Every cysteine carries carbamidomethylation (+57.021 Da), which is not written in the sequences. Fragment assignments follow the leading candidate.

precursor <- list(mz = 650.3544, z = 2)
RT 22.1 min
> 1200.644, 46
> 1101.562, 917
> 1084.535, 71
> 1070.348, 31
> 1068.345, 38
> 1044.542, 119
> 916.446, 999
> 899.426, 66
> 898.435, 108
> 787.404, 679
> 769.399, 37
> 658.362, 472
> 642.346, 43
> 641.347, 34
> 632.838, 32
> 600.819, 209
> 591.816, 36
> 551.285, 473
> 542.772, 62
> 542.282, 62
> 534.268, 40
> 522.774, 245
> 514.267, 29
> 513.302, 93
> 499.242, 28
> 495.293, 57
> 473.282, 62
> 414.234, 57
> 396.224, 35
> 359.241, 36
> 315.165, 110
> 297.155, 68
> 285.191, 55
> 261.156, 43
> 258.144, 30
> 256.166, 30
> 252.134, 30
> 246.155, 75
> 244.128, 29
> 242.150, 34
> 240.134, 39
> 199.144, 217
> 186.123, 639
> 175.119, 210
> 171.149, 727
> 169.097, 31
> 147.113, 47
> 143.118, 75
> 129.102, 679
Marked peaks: [(175.119, "y1 +R"), (246.155, "y2 +A"), (359.241, "y3 +L"), (473.282, "y4 +N"), (658.362, "y6 +GQ"), (787.404, "y7 +Q(deam)"), (916.446, "y8 +E"), (1044.542, "y9 +K"), (522.774, "y9^2"), (1101.562, "y10 +G"), (551.285, "y10^2"), (600.819, "y11^2 +V"), (199.144, "b2 +VV"), (256.166, "b3 +G"), (513.302, "b5 +KE"), (642.346, "b6 +Q(deam)"), (898.435, "y8-18"), (899.426, "y8-17"), (1084.535, "y10-17"), (542.282, "y10-18^2"), (542.772, "y10-17^2"), (591.816, "y11-18^2"), (495.293, "b5-18"), (171.149, "a2"), (641.347, "prec-18^2"), (186.123, "int GK"), (240.134, "int KE-18"), (258.144, "int KE"), (285.191, "int VGK"), (297.155, "int GKE-18"), (315.165, "int GKE"), (414.234, "int VGKE")]
Leading candidate: VVGKEQ(deam)GQNLAR, 0.99
Calculated monoisotopic mass: 1298.6943 Da; Mass error: -0.0 ppm; Backbone bonds with an ion: 10 of 11; Measured neutral mass: 1298.694 Da; Order not fixed by the main ion series: G7-Q8

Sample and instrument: Biological source: Homo sapiens. Sample conditions: clinical group: histologically normal; time: adult; material: platelets; extract: SDS-PAGE gel protein fractionation; method: gel fractionation, LTQ Orbitrap Elite; fraction: 20. Protease for the digest: trypsin. The fragments were produced by HCD.